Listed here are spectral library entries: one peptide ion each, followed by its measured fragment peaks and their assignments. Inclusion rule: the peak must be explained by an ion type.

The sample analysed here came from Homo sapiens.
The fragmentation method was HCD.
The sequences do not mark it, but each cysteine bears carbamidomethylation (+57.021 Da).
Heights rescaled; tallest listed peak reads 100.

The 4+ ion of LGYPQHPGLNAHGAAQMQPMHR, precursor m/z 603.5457
```text
110.071,17 immonium H
136.076,52 immonium Y
171.113,7 b(2)
175.119,16 y(1)
226.118,11 PQ internal
270.638,9 y(4)++
312.177,6 y(2)
334.175,5 b(3)
363.177,14 PQH internal
443.217,5 y(3)
520.252,5 y(19)++++
520.503,4 y(19)++++ isotope
523.245,4 y(4)-NH3
540.271,100 y(4)
563.771,4 y(10)++
590.308,4 PGLNAH internal
618.301,6 y(17)+++
632.291,4 y(11)++
651.301,6 y(5)-NH3
668.332,10 y(5)
693.335,26 y(19)+++
696.348,6 b(6)
707.350,5 b(14)++
742.871,9 b(15)++
747.689,5 y(20)+++
766.693,7 y(21)+++
798.392,4 b(16)-NH3++
799.369,9 y(6)
806.901,35 b(16)++
849.903,6 y(16)-NH3++
850.404,7 y(16)-NH3++ isotope
858.414,36 y(16)++
872.423,9 b(17)++
926.943,9 y(17)++
927.444,13 y(17)++ isotope
998.470,6 y(8)
1126.515,6 y(10)
```
Confidence in the match: very high, 99%

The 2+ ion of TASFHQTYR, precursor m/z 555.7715
```text
110.071,27 immonium H
120.081,18 immonium F
136.075,13 immonium Y
145.097,91 a(2)
158.092,6 y(1)-NH3
159.076,7 AS internal
173.092,55 b(2)
175.119,48 y(1)
242.113,25 b(3)-H2O
257.139,8 FH-CO internal
260.124,26 b(3)
266.124,11 HQ internal
285.134,12 FH internal
321.155,9 y(2)-NH3
338.181,15 y(2)
352.676,87 y(5)++
354.155,9 SFH-H2O internal
372.166,11 SFH internal
426.211,24 y(6)++
439.228,30 y(3)
469.727,22 y(7)++
505.246,21 y(8)++
544.247,7 b(5)
546.762,7 prec-H2O++
549.273,11 y(4)-H2O
550.260,13 y(4)-NH3
567.287,87 y(4)
704.345,100 y(5)
851.412,30 y(6)
938.445,62 y(7)
```
Confidence in the match: very high, 99%

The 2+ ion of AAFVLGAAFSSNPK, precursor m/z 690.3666
```text
120.081,76 immonium F
129.102,4 y(1)-H2O
219.113,6 AF internal
219.149,18 FV-CO internal
226.154,8 y(2)-H2O
244.166,27 y(2)
247.144,9 FV internal
290.150,81 b(3)
318.182,6 AFV internal
341.183,6 y(3)-NH3
358.211,25 y(3)
361.222,34 a(4)
389.219,24 b(4)
532.271,7 y(5)
679.342,27 y(6)
750.378,22 y(7)
878.435,100 y(9)
991.521,49 y(10)
```
Confidence in the match: very high, 99%